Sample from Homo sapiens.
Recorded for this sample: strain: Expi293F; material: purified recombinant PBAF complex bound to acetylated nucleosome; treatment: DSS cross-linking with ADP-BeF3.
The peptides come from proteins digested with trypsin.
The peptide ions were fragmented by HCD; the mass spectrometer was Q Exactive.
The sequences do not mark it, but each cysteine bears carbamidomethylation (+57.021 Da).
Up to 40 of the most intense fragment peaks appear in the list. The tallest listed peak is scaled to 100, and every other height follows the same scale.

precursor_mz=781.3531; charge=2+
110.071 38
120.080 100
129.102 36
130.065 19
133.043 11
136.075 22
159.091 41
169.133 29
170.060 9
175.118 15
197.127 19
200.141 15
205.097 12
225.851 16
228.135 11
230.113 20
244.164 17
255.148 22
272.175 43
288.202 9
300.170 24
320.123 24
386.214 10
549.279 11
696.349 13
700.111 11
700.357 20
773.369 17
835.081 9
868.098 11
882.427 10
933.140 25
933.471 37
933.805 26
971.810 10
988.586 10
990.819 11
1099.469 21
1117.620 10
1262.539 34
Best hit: WLYGCWFYRPN
Probability: 99%
Next best: none close
PTMs: only the fixed ones
Formula: C77H96N18O16S
Share of listed intensity explained: 43%
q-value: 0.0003
Source protein: Protein polybromo-1 (PBRM1, Q86U86)
Protein positions: 992-1002
Taxon: Homo sapiens
Measured neutral mass: 1560.692 Da
Cleavage: one end was not made by the enzyme
Order taken from the database: W1-L2, G4-C5, P10-N11
Labelled peaks: imm. F 120.080 | imm. C(cam) 133.043 | imm. Y 136.075 | imm. W 159.091 | y2 230.113 | a2 272.175 | b2 300.170 | y3 386.214 | y4 549.279 | y5 696.349 | y6 882.427 | y8 1099.469 | y9 1262.539